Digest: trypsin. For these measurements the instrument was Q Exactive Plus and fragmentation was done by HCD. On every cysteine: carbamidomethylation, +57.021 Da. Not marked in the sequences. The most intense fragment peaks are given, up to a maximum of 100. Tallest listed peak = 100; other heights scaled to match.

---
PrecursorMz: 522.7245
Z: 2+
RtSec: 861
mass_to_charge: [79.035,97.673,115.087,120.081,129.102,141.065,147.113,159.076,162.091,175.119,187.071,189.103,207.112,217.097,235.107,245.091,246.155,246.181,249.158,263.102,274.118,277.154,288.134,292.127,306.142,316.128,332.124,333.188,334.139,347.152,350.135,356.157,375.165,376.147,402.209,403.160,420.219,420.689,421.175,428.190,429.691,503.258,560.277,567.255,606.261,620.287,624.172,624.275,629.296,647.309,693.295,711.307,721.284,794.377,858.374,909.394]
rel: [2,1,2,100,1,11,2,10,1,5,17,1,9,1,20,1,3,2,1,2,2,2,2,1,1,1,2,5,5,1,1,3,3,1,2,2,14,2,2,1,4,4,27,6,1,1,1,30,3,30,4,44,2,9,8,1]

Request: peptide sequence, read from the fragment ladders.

Precursor m/z 522.7245, charge 2+, neutral mass 1043.434 Da.

y series, C-terminal end first, starting from the mass of water plus a proton (19.018):
y1 175.119: +156.101 = R
y2 246.155: +71.036 = A
y3 333.188: +87.033 = S
y4 420.219: +87.031 = S
y5 567.255: +147.036 = M(+15.99)
y6 624.275: +57.020 = G
y7 711.307: +87.032 = S
y8 858.374: +147.067 = F
Last y ion to whole peptide (MH+): 186.07 = possibly W, or A + D, or E + G (order not shown)

b fragments, read from the N-terminus, starting with one proton (1.007):
b(n) 187.071: +186.064 = possibly W, or A + D, or E + G (order not shown)
b(n) 334.139: +147.068 = F
b(n) 421.175: +87.036 = S

Together the steps give <gap 186.064>FSGM(ox)SSAR, with each open stretch written as its mass.

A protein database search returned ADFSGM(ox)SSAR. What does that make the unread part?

Gap 186.064 -> AD (186.064)
The whole peptide comes to 1043.434 Da, against 1043.434 measured.

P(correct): 0.99
Assigned peaks:
mz,ion
120.081,immonium F
711.307,y_7
647.309,y_7-CH4SO
624.275,y_6
560.277,y_6-CH4SO
235.107,int(FS)
187.071,b_2
420.219,y_4
159.076,a_2
794.377,y_8-CH4SO
207.112,int(FS-CO)
858.374,y_8
567.255,y_5
175.119,y_1
334.139,b_3
333.188,y_3
693.295,y_7-H2O
429.691,y_8++
503.258,y_5-CH4SO
356.157,y_7++
246.155,y_2
263.102,int(DF)
420.689,y_8-H2O++
421.175,b_4
274.118,int(FSG-H2O)
332.124,int(DFS-H2O)
403.160,b_4-H2O
402.209,y_4-H2O
347.152,y_7-H2O++
306.142,a_3
292.127,int(FSG)
606.261,y_6-H2O
316.128,b_3-H2O
217.097,int(FS-H2O)
350.135,int(DFS)